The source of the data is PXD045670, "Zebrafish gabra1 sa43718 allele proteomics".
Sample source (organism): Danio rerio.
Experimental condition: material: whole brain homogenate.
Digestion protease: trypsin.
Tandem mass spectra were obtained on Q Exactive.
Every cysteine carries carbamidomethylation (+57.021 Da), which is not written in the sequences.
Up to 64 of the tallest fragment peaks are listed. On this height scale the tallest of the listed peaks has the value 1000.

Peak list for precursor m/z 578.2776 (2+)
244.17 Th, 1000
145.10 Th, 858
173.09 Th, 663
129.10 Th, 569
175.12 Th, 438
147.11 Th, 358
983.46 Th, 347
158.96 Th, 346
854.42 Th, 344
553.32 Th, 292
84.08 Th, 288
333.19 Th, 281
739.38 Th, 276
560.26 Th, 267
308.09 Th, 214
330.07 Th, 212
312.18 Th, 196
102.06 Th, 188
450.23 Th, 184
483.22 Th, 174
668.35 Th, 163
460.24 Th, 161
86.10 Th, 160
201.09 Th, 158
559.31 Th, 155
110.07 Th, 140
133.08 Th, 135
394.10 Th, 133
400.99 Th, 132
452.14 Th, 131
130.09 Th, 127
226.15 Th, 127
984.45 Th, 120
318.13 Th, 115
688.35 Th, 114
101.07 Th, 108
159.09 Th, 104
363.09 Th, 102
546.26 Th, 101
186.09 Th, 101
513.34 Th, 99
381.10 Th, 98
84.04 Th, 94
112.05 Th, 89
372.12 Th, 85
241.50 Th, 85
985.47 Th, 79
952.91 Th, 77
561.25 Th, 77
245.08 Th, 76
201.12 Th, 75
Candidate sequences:
1. TAEDADQLHR, probability 90%
Elemental formula: C46H74N16O19
Calculated monoisotopic mass: 1154.5316 Da
Precursor error: +7.8 ppm
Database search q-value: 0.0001
Protein match: Nuclear pore complex protein Nup50 (nup50, A0AB32TP02)
Protein positions: 406-415
Observed mass: 1154.541 Da
Order not fixed by the main ion series: T1-A2, Q7-L8
Ion assignments:
145.10: a2
173.09: b2
175.12: y1
983.46: y8
854.42: y7
553.32: y4
739.38: y6
312.18: y2
102.06: immonium E
483.22: y8-H2O^2
668.35: y5
86.10: immonium L/I
110.07: immonium H
101.07: immonium Q
84.04: immonium E-H2O